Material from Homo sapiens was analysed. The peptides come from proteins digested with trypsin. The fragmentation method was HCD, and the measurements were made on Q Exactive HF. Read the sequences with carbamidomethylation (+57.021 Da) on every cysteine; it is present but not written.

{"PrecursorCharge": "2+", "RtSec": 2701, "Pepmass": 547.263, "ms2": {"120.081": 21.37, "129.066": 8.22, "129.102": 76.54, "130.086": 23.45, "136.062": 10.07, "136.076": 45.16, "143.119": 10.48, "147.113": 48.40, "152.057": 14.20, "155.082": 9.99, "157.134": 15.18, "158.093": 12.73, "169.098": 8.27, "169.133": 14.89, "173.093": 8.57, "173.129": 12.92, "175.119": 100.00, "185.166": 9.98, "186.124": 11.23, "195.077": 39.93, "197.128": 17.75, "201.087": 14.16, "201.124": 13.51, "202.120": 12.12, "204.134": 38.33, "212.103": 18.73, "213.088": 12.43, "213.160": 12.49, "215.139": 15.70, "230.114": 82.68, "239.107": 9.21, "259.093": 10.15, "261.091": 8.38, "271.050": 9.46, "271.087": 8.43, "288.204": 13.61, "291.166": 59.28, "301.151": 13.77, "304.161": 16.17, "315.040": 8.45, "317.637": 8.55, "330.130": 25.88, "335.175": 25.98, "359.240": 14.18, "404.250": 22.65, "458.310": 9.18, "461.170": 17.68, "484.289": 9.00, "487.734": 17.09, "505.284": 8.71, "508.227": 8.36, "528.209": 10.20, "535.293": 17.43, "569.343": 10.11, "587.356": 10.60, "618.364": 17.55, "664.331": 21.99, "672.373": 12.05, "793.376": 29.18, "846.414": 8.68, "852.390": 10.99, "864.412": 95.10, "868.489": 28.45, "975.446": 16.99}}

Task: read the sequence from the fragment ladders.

Converting the precursor at m/z 547.263 (2+) to neutral mass gives 1092.511 Da.

y fragments, read from the C-terminus, starting with one water and one proton (19.018):
y1 147.113: +128.095 = K
y2 204.134: +57.021 = G
y3 291.166: +87.032 = S
y4 404.250: +113.084 = L/I
y5 535.293: +131.043 = M
y6 664.331: +129.038 = E
y7 793.376: +129.045 = E
y8 864.412: +71.036 = A
Mass difference, last y ion to MH+: 229.11 = a gap, perhaps Q + T

b-ion series, N-terminus onward, starting at 1.007 (a proton):
b2 230.114: +229.107 = a gap, perhaps Q + T
b3 301.151: +71.037 = A

Reading, N- to C-terminus: [229.107 Da]AEEMLSGK (unresolved stretches are given as masses). L = Leu or Ile.

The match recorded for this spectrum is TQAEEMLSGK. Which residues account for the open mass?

229.107 Da is TQ, whose residues add up to 229.106.
Whole peptide: calculated 1092.512 Da, measured 1092.511.

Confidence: 99%
Fragment matches:
864.412	y8
230.114	b2
129.102	y1-H2O
291.166	y3
147.113	y1
204.134	y2
793.376	y7
330.130	internal-AEE
130.086	y1-NH3
404.250	y4
664.331	y6
212.103	b2-H2O
461.170	internal-AEEM
535.293	y5
487.734	y9-H2O(2+)
975.446	y9-NH3
301.151	b3
213.088	b2-NH3
202.120	a2
186.124	y2-H2O